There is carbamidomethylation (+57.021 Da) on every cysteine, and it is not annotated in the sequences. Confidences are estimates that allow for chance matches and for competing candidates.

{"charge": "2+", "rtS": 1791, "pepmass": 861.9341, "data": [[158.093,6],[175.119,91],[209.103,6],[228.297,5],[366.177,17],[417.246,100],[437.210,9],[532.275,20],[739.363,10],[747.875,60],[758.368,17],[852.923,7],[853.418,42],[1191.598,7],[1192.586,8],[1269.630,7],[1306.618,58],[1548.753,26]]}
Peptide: VEHAQIMRPEDIER - 99%
Theoretical neutral mass: 1721.8519 Da; Backbone bonds with an ion: 7 of 13; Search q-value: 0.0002; From protein: Lipoprotein (MXAN_0659, Q1DEJ6); Protein's organism: Myxococcus xanthus; Residues the ladder does not order: V1-E2, Q5-R8, P9-E10, I12-E13
Explained peaks: 158.09: y1-NH3, 175.12: y1, 209.10: internal HA, 366.18: b3, 417.25: y3, 437.21: b4, 532.28: y4, 739.36: y12-NH3++, 747.88: y12++, 758.37: y6, 852.92: prec-H2O++, 853.42: prec-NH3++, 1191.60: b10, 1269.63: y10-NH3, 1306.62: b11, 1548.75: b13

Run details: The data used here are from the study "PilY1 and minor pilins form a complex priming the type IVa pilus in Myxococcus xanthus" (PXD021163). The sample was sourced from Myxococcus xanthus DK 1622. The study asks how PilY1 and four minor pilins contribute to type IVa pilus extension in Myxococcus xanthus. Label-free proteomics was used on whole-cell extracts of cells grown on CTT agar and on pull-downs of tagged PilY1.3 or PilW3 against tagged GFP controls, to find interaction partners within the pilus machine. Recorded for this sample: strain: DK1622 derivative. Protein digestion was performed with trypsin. Instrument used: Q Exactive.